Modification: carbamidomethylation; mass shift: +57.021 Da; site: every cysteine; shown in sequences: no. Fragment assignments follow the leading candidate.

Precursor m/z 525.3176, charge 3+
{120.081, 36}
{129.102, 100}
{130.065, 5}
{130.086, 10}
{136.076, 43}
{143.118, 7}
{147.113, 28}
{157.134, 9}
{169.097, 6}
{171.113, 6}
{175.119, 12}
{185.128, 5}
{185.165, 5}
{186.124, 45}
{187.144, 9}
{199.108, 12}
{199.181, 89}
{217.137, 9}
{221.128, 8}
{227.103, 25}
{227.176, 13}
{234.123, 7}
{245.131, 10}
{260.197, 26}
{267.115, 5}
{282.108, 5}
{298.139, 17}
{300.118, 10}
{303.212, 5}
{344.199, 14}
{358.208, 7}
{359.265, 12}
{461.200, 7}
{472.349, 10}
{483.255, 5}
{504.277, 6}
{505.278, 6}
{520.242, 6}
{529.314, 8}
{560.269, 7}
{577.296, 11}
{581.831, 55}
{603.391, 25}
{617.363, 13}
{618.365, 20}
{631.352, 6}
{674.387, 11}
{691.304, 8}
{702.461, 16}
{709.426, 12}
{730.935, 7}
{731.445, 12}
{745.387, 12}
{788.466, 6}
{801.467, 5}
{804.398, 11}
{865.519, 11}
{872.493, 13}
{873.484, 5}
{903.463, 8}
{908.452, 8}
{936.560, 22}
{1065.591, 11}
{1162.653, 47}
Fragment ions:
m/z 129.102: y1-H2O
m/z 130.086: y1-NH3
m/z 136.076: Y immonium
m/z 143.118: int. IG-CO
m/z 147.113: y1
m/z 171.113: int. IG
m/z 186.124: int. GK
m/z 199.108: int. PE-CO
m/z 199.181: a2
m/z 217.137: int. MI-CO
m/z 227.103: int. PE
m/z 227.176: b2
m/z 245.131: int. MI
m/z 260.197: y2
m/z 298.139: int. PEA
m/z 344.199: int. VMI
m/z 359.265: y3
m/z 461.200: int. PEAY
m/z 472.349: y4
m/z 560.269: int. PEAYV
m/z 581.831: y10^2+
m/z 603.391: y5
m/z 674.387: y12^2+
m/z 702.461: y6
m/z 709.426: b7
m/z 730.935: y13^2+
m/z 865.519: y7
m/z 872.493: b8
m/z 936.560: y8
m/z 1065.591: y9
m/z 1162.653: y10
Candidate: LIGKPEAYVMIVLK
Match confidence: toss-up, 50%
Runners-up: IIGKPEAYVMIVLK (toss-up, 50%)
Mass alone cannot separate the I and L versions.
Neutral mass: 1572.931 Da

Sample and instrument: Cleaved with trypsin. MS/MS acquired on Q Exactive HF.